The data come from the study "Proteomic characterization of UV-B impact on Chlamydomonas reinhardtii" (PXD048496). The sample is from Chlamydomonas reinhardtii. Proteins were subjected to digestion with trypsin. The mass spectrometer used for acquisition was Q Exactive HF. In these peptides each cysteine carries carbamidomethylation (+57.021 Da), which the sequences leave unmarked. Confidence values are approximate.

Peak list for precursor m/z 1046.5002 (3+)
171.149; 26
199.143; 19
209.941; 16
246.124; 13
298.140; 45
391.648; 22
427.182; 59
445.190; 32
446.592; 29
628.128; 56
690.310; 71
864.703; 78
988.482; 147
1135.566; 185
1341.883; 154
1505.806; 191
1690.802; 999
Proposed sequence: VVETDPAEYCIVAPDTEIFCEGEPIKR (confidence 0.60)
Neutral mass: 3136.479 Da
Ion assignments:
171.149; 26 a2
199.143; 19 b2
209.941; 16 n/a
246.124; 13 n/a
298.140; 45 int PAE
391.648; 22 n/a
427.182; 59 n/a
445.190; 32 int VETD
446.592; 29 n/a
628.128; 56 n/a
690.310; 71 n/a
864.703; 78 n/a
988.482; 147 y8
1135.566; 185 y9
1341.883; 154 n/a
1505.806; 191 n/a
1690.802; 999 y14